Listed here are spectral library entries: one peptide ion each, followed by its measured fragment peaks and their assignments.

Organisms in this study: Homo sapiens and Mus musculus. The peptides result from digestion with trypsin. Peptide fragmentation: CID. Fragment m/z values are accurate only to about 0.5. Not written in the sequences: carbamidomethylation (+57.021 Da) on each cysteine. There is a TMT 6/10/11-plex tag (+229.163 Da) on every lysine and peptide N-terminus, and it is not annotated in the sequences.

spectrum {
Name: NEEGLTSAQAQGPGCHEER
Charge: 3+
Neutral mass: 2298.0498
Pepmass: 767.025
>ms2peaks
(287.05 6) <y2-NH3> / (304.10 17) <y2> / (386.63 8) / (419.21 3)
(428.22 10) / (433.19 12) <y3> / (437.19 7) / (442.59 16) <y7²⁺>
(453.74 6) / (462.82 40) / (471.12 17) <y8²⁺> / (471.82 41)
(473.35 3) <b2> / (498.30 3) / (507.46 22) / (526.54 23)
(527.42 4) / (553.24 5) <y4-NH3> / (562.12 6) / (570.41 28) <y4>
(571.46 16) / (597.74 3) / (602.03 15) / (607.21 3)
(615.92 54) <b10²⁺> / (618.05 3) / (625.83 5) / (626.50 8)
(659.34 34) <b4> / (660.67 3) / (670.30 10) <y12²⁺> / (671.15 5)
(684.40 4) / (700.05 4) / (708.42 30) <b12²⁺> / (710.04 3)
(710.90 3) / (714.24 5) / (724.79 4) / (725.89 8)
(730.65 16) / (736.07 3) / (737.21 8) / (745.79 4)
(746.87 6) / (749.30 14) / (750.59 3) / (754.59 3)
(755.65 19) / (756.73 4) / (757.81 16) / (761.02 25) <prec-H2O³⁺>
(761.85 6) / (772.26 26) <b5> / (773.02 4) / (773.65 3)
(787.27 12) <y6> / (850.29 4) / (855.42 6) <b6-H2O> / (856.43 5)
(873.42 24) <b6> / (874.55 9) <b6+i> / (884.37 48) <y7> / (885.30 13) <y7+i>
(933.75 5) / (934.38 5) / (941.36 100) <y8> / (942.43 36) <y8+i>
(943.47 6) / (960.39 14) <b7> / (961.42 7) <b7+i> / (984.41 3)
(998.48 38) <b17²⁺> / (999.65 9) / (1013.62 5) / (1014.55 4)
(1031.49 16) <b8> / (1032.60 6) <b8+i> / (1052.31 18) / (1053.28 3)
(1054.55 3) / (1063.18 26) <b18²⁺> / (1069.41 19) <y9> / (1070.18 6)
(1070.95 5) / (1072.17 6) / (1072.88 3) / (1105.30 3)
(1140.30 22) <y10> / (1141.38 15) <y10+i> / (1159.44 18) <b9> / (1160.40 11) <b9+i>
(1230.43 20) <b10> / (1231.67 4) / (1268.56 9) <y11> / (1358.38 14)
(1359.49 7) / (1415.48 8) <b12> / (1416.34 5) <b12+i> / (1417.26 3)
}
Assignment confidence: 99%

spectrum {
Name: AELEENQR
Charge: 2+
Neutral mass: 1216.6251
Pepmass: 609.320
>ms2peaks
(175.08 4) <y1> / (226.28 5) / (230.22 20) / (273.15 5) <a1>
(301.27 7) <b1> / (331.14 4) / (358.84 8) / (359.59 4)
(366.09 4) / (383.34 3) / (400.26 3) / (402.10 7)
(417.17 17) <y3> / (430.25 30) <b2> / (452.24 5) / (460.31 3)
(486.53 4) / (488.36 25) / (502.01 3) / (502.74 3)
(504.25 11) / (512.55 6) / (514.14 3) / (522.56 4)
(527.97 4) / (528.83 4) / (530.15 9) / (532.54 3)
(536.31 17) / (538.31 4) / (543.15 11) <b3> / (543.77 8)
(545.20 13) / (546.18 23) <y4> / (547.02 3) <y4+i> / (551.94 10)
(560.68 39) / (561.85 4) / (563.81 4) / (569.54 3)
(570.39 6) / (572.89 4) / (574.83 4) / (575.91 4)
(577.02 9) / (578.10 11) / (578.82 6) / (579.88 4)
(582.48 5) / (583.22 3) / (584.48 9) / (586.21 5)
(587.33 14) / (588.30 7) / (589.73 9) / (591.01 11)
(591.81 17) / (592.55 3) / (593.43 12) / (594.22 5)
(594.97 3) / (597.26 6) / (598.20 7) / (600.44 100) <prec-H2O²⁺>
(602.82 4) / (603.74 8) / (636.79 5) / (643.31 4)
(644.10 4) / (647.69 4) / (668.35 4) / (672.43 37) <b4>
(673.76 3) / (675.03 5) / (676.11 3) / (714.51 7)
(730.56 32) / (735.10 4) / (773.35 5) / (788.28 16) <y6>
(789.50 8) / (801.45 33) <b5> / (818.49 3) / (842.54 4)
(859.51 12) / (898.41 3) <b6-NH3> / (915.31 7) <b6> / (916.29 3) <b6+i>
(917.34 8) <y7> / (930.33 6) / (988.74 10) / (989.71 3)
(1042.59 6) / (1043.52 8) <b7> / (1059.33 9) / (1060.44 25)
(1061.38 23) / (1062.35 25) / (1063.41 9) / (1064.36 5)
}
Assignment confidence: 99%

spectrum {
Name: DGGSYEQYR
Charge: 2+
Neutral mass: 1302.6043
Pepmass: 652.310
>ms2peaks
(188.17 4) / (230.25 15) / (248.25 6) / (274.39 5)
(321.27 4) / (345.13 21) <b1> / (402.23 4) <b2> / (421.25 6)
(428.96 7) / (430.01 13) / (432.26 11) / (448.36 5)
(459.34 5) / (466.13 33) <y3> / (467.40 6) / (487.29 12)
(504.53 6) / (505.36 7) / (515.14 15) / (516.12 4)
(516.91 6) / (535.52 4) / (542.89 8) / (546.36 17)
(547.46 4) / (552.47 26) / (555.49 6) / (572.24 4)
(574.50 8) / (578.24 9) <y4-NH3> / (584.45 5) / (585.64 4)
(588.42 8) / (589.91 11) / (594.63 6) / (599.13 10)
(600.48 5) / (606.27 5) / (612.48 4) / (614.80 7)
(617.09 7) / (620.97 4) / (622.59 5) / (623.67 8)
(624.69 9) / (626.24 8) / (627.69 6) / (629.52 9)
(630.56 31) / (631.25 23) / (632.07 6) / (633.12 16)
(634.59 74) / (637.44 15) / (638.59 15) / (640.41 16)
(641.47 4) / (643.49 100) <prec-H2O²⁺> / (646.78 6) / (662.55 9)
(670.66 4) / (672.54 7) / (681.19 6) / (689.07 6)
(701.45 4) / (709.28 28) <b5> / (710.33 8) <b5+i> / (719.14 7)
(723.38 7) / (733.50 5) / (736.62 5) / (762.29 5)
(801.32 6) / (810.23 8) / (811.32 4) / (824.17 4)
(833.60 4) / (838.32 52) <b6> / (839.25 11) <b6+i> / (902.89 4)
(939.01 4) / (942.45 5) / (959.31 52) <y8> / (959.92 12)
(960.55 8) / (966.36 32) <b7> / (973.66 9) / (1050.26 6)
(1074.37 7) / (1075.08 11) / (1075.79 5) / (1129.31 23) <b8>
(1130.38 9) <b8+i> / (1131.68 4) / (1145.23 17) / (1146.44 46)
(1147.22 15) / (1148.15 27) / (1149.36 15) / (1150.36 13)
}
Assignment confidence: 99%

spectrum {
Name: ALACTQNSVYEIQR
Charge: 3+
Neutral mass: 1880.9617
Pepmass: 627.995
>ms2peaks
(303.03 7) / (319.23 4) / (328.10 4) / (351.27 4)
(373.83 4) / (376.30 9) / (377.27 4) / (379.78 6)
(383.07 5) / (416.25 10) <y3> / (428.45 11) / (437.46 4)
(446.62 3) / (463.81 12) / (464.75 94) / (465.93 3)
(475.31 3) / (476.82 5) / (477.71 31) / (479.12 5)
(494.71 22) <b7²⁺> / (495.67 5) / (505.02 7) / (525.42 4)
(526.45 5) / (529.10 14) / (529.97 7) / (533.69 5)
(538.25 35) <b8²⁺> / (545.32 24) <y4> / (554.38 3) / (559.61 4)
(562.77 5) / (564.74 5) / (569.85 4) / (577.70 5)
(578.96 100) <b9-H2O²⁺> / (580.57 5) / (585.13 6) / (586.23 6)
(587.77 28) <b9²⁺> / (589.89 3) / (591.74 26) / (592.61 4)
(596.07 53) / (597.16 4) / (598.31 4) / (601.33 5)
(602.46 5) / (603.66 4) / (605.29 9) / (606.11 5)
(608.16 6) / (609.60 11) / (610.33 10) <y10-H2O²⁺> / (611.40 6)
(612.58 8) / (615.25 5) / (616.55 45) / (619.03 39) <y10²⁺>
(620.34 5) / (621.36 4) / (622.21 25) <prec-H2O³⁺> / (645.49 9) <b4>
(660.35 5) / (661.12 3) / (667.05 3) / (669.19 10) <b10²⁺>
(669.81 6) / (670.45 3) / (689.97 4) / (691.59 6)
(708.22 65) <y5> / (709.35 15) <y5+i> / (724.87 9) <b11-H2O²⁺> / (733.79 18) <b11²⁺>
(735.07 9) <y12²⁺> / (735.96 5) / (745.17 3) / (746.39 4) <b5>
(758.26 12) / (762.42 3) / (767.13 3) / (781.54 6)
(790.61 36) <b12²⁺> / (807.39 17) <y6> / (808.41 7) <y6+i> / (831.42 4)
(854.29 11) <b13²⁺> / (873.07 3) / (874.33 3) <b6> / (894.27 7)
(928.36 33) / (929.38 9) / (954.31 32) / (955.31 16)
(956.39 3) / (1008.46 9) <y8> / (1098.49 4) / (1100.20 4)
}
Assignment confidence: 99%

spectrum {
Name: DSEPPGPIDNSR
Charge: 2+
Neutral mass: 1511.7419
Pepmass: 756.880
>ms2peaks
(341.34 2) / (345.14 17) <b1> / (359.21 17) <y3-NH3> / (360.27 8)
(376.02 30) <y3> / (377.24 3) / (404.30 7) <a2> / (414.24 3) <b2-H2O>
(432.24 12) <b2> / (433.30 5) <b2+i> / (476.55 3) / (490.89 4)
(531.52 3) / (533.19 26) <a3> / (534.26 3) / (539.75 4)
(543.33 12) <b3-H2O> / (548.57 17) / (549.27 11) / (560.26 4)
(561.12 96) <b3> / (561.84 8) / (562.47 12) / (575.54 4)
(577.30 5) / (584.50 2) / (595.06 3) / (612.34 7)
(613.09 12) / (614.26 5) / (637.89 3) / (658.49 9) <b4>
(670.65 3) / (689.29 2) / (692.94 4) / (697.50 6)
(699.10 15) / (701.33 5) <y6> / (707.96 87) / (710.11 3)
(713.28 2) / (716.44 6) / (717.97 8) / (719.99 3)
(721.16 3) / (724.11 23) / (724.89 11) / (725.56 4)
(727.50 4) / (730.07 7) / (734.44 3) / (735.51 27)
(736.28 9) / (739.06 14) / (740.29 4) / (741.99 5)
(743.69 5) / (744.79 6) / (745.45 3) / (748.00 23) <prec-H2O²⁺>
(749.02 3) / (801.46 5) / (802.41 6) / (803.56 10)
(812.44 4) <b6> / (855.36 5) <y8> / (856.10 7) / (881.16 3)
(885.45 3) / (916.25 3) / (934.29 6) / (935.30 12) <y9-NH3>
(936.48 4) <y9-NH3+i> / (951.81 2) / (952.49 100) <y9> / (953.58 49) <y9+i>
(955.80 2) / (994.48 5) / (1022.47 6) <b8> / (1023.40 3) <b8+i>
(1037.21 3) / (1038.43 3) / (1044.18 4) / (1057.25 3)
(1081.30 6) / (1082.45 3) / (1136.22 4) / (1137.41 20) <b9>
(1138.36 10) <b9+i> / (1154.56 8) / (1168.48 11) <y11> / (1169.34 8) <y11+i>
(1172.35 10) / (1173.18 4) / (1338.36 6) / (1354.42 3)
(1355.54 9) / (1356.47 9) / (1357.15 3) / (1358.40 5)
}
Assignment confidence: 99%

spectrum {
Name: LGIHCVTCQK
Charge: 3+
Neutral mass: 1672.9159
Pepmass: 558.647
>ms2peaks
(230.17 4) / (325.64 22) <b4²⁺> / (326.28 5) / (335.83 4)
(343.09 6) <b1> / (360.08 36) / (360.81 12) / (374.62 4)
(376.16 40) <y1> / (383.18 10) <y4²⁺> / (388.05 4) / (391.49 15)
(392.25 5) / (397.07 5) / (405.88 100) <b5²⁺> / (409.61 50)
(433.28 7) / (441.23 38) / (447.01 4) / (453.21 6)
(455.41 53) <b6²⁺> / (470.78 4) / (475.96 4) / (482.16 5)
(483.54 7) / (486.88 4) / (487.61 6) / (496.79 49) <b7-H2O²⁺>
(497.63 10) / (498.28 4) / (499.41 8) / (503.07 5)
(504.18 44) <y2> / (505.39 38) / (506.24 11) / (508.23 6)
(510.23 12) / (512.30 4) / (513.02 51) <y6²⁺> / (514.66 6)
(515.45 6) / (518.17 9) / (523.24 4) / (525.79 6)
(528.57 8) / (530.44 7) / (532.12 5) / (535.63 18)
(536.48 4) / (537.36 16) / (538.64 17) / (540.18 13)
(541.02 5) / (542.60 5) / (543.21 7) / (545.16 8)
(546.18 6) / (546.87 8) / (549.84 47) / (551.78 25)
(552.66 80) <prec-H2O³⁺> / (563.52 4) / (570.65 5) / (571.68 11)
(576.96 16) / (581.30 10) <y7²⁺> / (585.37 6) / (586.07 14) <b8²⁺>
(592.39 5) / (594.11 5) / (600.38 6) / (604.94 6)
(619.61 9) / (635.71 8) / (649.44 9) / (650.25 50) <b4>
(651.12 13) <b4+i> / (664.24 45) <y3> / (665.34 17) <y3+i> / (666.26 4)
(671.12 4) / (676.11 7) / (677.73 4) / (702.40 4)
(713.98 5) / (719.45 4) / (727.37 4) / (748.13 4)
(764.49 5) / (765.30 75) <y4> / (766.39 26) <y4+i> / (775.36 4)
(821.38 4) / (864.32 17) <y5> / (865.32 5) <y5+i> / (910.22 5)
(960.43 9) / (961.50 10) / (962.33 8) / (1010.44 4) <b7>
}
Assignment confidence: 99%